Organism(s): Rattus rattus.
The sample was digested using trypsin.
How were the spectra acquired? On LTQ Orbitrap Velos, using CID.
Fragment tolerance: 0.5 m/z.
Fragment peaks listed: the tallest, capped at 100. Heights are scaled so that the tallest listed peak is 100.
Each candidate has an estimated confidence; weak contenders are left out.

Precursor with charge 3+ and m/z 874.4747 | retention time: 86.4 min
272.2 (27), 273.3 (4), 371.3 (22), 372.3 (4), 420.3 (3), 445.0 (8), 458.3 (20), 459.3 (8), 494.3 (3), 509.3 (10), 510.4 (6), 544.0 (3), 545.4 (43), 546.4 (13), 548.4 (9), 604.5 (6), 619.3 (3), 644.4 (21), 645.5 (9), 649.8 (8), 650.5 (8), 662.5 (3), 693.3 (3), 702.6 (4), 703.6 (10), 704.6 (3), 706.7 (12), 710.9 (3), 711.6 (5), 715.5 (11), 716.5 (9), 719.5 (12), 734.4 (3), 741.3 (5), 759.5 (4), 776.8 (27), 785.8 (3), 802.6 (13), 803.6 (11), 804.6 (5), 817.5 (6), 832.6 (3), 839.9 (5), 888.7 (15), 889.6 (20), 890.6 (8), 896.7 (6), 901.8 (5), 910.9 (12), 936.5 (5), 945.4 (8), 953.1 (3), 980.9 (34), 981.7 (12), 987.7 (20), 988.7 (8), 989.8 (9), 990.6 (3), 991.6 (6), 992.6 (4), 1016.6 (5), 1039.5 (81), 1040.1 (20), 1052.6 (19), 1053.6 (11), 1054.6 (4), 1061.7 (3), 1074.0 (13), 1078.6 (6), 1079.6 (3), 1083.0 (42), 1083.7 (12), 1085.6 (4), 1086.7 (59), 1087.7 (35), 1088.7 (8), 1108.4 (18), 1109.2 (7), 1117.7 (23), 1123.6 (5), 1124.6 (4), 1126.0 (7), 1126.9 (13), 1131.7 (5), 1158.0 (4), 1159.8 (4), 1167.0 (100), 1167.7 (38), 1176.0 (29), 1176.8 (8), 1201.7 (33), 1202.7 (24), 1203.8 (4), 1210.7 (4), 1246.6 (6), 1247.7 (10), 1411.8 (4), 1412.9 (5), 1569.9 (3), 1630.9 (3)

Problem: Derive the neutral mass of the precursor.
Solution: It is 2620.402 Da, since (m/z − 1.00728) × 3 gives that value.

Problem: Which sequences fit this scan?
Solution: [iTRAQ8plex]-DALVNAVVDPLSAYSSAVSSVPR (confident)

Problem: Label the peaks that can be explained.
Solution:
272.2: y2
371.3: y3
372.3: y3 13C
420.3: b1
445.0: b6 2+
458.3: y4
459.3: y4 13C
545.4: y5
546.4: y5 13C
604.5: b3
644.4: y6
645.5: y6 13C
662.5: y13 2+
703.6: b4
704.6: b4 13C
706.7: b11 2+
710.9: y14 2+
715.5: y7
759.5: y15-H2O 2+
776.8: b13-H2O 2+
802.6: y8
817.5: b5
888.7: b6
889.6: y9
890.6: y9 13C
910.9: b15 2+
980.9: b17-H2O 2+
987.7: b7
988.7: b7 13C
989.8: b17 2+
1039.5: b18 2+
1052.6: y10
1053.6: y10 13C
1083.0: b19 2+
1086.7: b8
1087.7: b8 13C
1123.6: y11
1124.6: y11 13C
1167.0: b21-H2O 2+
1176.0: b21 2+
1201.7: b9
1202.7: b9 13C
1210.7: y12
1411.8: b11
1412.9: b11 13C
1569.9: b13

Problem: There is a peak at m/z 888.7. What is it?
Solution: The identity of the m/z 888.7 peak is b6: the first 6 residues (DALVNA), charge 1+.

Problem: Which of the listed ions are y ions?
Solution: y2, y3, y4, y5, y6, y7, y8, y9, y10, y11, y12, y13 and y14.

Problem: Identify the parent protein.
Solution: SEC24 homolog B, COPII coat complex component (Sec24b, A0ABK0LR69, Rattus norvegicus), residues 1056 to 1078.

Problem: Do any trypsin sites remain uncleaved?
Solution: None were missed.